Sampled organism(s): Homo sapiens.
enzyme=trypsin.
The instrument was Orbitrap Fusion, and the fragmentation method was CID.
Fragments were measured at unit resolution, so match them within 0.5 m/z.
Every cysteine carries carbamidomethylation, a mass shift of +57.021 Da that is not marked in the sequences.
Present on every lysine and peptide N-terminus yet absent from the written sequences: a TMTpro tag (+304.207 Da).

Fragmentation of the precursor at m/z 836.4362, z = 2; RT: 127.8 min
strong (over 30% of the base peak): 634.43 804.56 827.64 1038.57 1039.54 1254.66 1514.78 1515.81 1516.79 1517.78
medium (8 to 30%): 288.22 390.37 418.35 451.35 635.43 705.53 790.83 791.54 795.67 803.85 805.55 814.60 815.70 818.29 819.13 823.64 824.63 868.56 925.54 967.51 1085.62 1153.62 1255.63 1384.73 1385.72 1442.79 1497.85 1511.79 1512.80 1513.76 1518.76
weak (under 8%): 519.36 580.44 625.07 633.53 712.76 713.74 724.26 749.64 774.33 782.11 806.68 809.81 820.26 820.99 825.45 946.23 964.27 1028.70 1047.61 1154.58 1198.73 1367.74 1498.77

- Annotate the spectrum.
    288.22 y2 +LR
  804.56 y7
  967.51 y8 +Y
  1038.57 y9 +A
  1153.62 y10 +D
  1254.66 y11 +T
  418.35 b1 +L
  519.36 b2 +T
  634.43 b3 +D
  705.53 b4 +A
  868.56 b5 +Y
  925.54 b6 +G
  1085.62 b7 +C
  1198.73 b8 +L
  1384.73 b10 +GE
  1497.85 b11 +L
  1367.74 b10-NH3
  390.37 a1
  827.64 prec-H2O++
  635.43 b3 isotope
  805.55 y7 isotope
  1039.54 y9 isotope
  1154.58 y10 isotope
  1385.72 b10 isotope
  1498.77 b11 isotope

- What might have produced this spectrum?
  #1 LTDAYGCLGELR - 0.99

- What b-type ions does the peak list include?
  b1, b2, b3, b4, b5, b6, b7, b8, b10 and b11.